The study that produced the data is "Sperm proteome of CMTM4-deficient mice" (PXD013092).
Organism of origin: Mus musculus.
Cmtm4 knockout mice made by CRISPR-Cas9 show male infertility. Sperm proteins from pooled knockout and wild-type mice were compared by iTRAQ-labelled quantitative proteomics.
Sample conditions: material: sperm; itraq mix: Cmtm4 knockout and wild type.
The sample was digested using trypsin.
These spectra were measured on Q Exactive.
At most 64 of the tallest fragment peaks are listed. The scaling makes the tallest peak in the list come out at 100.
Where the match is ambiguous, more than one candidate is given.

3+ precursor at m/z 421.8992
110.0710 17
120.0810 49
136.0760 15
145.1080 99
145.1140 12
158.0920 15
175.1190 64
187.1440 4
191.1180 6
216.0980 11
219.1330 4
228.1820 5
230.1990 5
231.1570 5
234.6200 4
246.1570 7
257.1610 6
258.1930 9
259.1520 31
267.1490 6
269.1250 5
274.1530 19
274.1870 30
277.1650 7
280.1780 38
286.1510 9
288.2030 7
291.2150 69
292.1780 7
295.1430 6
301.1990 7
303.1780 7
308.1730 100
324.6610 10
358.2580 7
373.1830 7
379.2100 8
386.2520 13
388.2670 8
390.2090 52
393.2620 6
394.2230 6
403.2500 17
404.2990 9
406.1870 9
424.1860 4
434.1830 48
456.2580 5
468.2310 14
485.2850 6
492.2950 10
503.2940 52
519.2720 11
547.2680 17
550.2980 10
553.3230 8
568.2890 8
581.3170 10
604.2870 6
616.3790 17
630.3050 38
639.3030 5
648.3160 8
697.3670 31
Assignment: [iTRAQ4plex]-EC[Carbamidomethyl]LTLLSQR - 0.99
Molecular formula: C50[13C]3H94N15[15N]O17S
Calculated mass: 1262.6775 Da
Mass error: -1.3 ppm
Explained intensity: 42%
Cleavages seen: 8 of 8
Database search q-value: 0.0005
Organism: Mus musculus
Neutral mass: 1262.676 Da
Fragment annotation: 175.1190 y1; 303.1780 y2; 390.2090 y3; 503.2940 y4; 616.3790 y5; 274.1530 b1; 434.1830 b2; 547.2680 b3; 648.3160 b4; 158.0920 y1-NH3; 286.1510 y2-NH3; 373.1830 y3-NH3; 485.2850 y4-H2O; 630.3050 b4-H2O; 246.1570 a1; 406.1870 a2; 519.2720 a3; 145.1080 cleaved tag